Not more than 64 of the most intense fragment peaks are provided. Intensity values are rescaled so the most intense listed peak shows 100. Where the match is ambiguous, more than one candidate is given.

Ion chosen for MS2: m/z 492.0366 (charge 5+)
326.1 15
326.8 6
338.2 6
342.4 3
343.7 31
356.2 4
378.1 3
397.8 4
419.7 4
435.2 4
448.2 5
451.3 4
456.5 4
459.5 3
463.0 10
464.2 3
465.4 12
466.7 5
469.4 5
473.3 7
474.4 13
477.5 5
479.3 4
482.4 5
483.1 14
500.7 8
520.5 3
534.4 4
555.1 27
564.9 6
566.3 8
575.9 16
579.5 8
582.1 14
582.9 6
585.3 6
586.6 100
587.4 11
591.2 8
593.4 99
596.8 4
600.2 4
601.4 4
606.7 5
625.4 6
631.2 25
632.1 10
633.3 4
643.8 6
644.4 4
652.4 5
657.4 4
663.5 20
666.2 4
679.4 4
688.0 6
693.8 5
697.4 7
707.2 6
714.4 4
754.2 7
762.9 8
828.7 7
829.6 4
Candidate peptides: {"ISHMPIDYIHVSMMDTHATTR": "99%"}
Formula: C105H166N30O32S3 | Calculated monoisotopic mass: 2455.1447 Da | Mass error: +0.8 ppm | Explained intensity: 44% | Observed mass: 2455.147 Da | Order not fixed by the main ion series: I1-H3, H10-V11, M14-D15, A18-R21
Peaks accounted for:
326.1 15 none
326.8 6 none
338.2 6 b3
342.4 3 none
343.7 31 y6^2
356.2 4 none
378.1 3 none
397.8 4 none
419.7 4 none
435.2 4 none
448.2 5 y4
451.3 4 none
456.5 4 none
459.5 3 none
463.0 10 y12^3
464.2 3 none
465.4 12 b12^3
466.7 5 none
469.4 5 none
473.3 7 none
474.4 13 none
477.5 5 none
479.3 4 none
482.4 5 none
483.1 14 none
500.7 8 y13^3
520.5 3 none
534.4 4 none
555.1 27 y14^3
564.9 6 none
566.3 8 b5
575.9 16 y10^2
579.5 8 none
582.1 14 none
582.9 6 none
585.3 6 y5
586.6 100 none
587.4 11 none
591.2 8 b15^3
593.4 99 y15^3
596.8 4 none
600.2 4 none
601.4 4 none
606.7 5 none
625.4 6 none
631.2 25 y16^3
632.1 10 none
633.3 4 none
643.8 6 none
644.4 4 none
652.4 5 none
657.4 4 none
663.5 20 y17^3
666.2 4 none
679.4 4 b6
688.0 6 none
693.8 5 none
697.4 7 none
707.2 6 none
714.4 4 none
754.2 7 none
762.9 8 b13^2
828.7 7 none
829.6 4 none

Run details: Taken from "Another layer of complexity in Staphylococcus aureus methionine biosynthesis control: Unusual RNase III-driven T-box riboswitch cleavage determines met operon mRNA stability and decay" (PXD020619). The specimen is from Staphylococcus aureus subsp. aureus str. Newman. Enzyme: trypsin. Fragmentation type: CID. Low-resolution MS/MS; allow 0.5 m/z on fragment masses.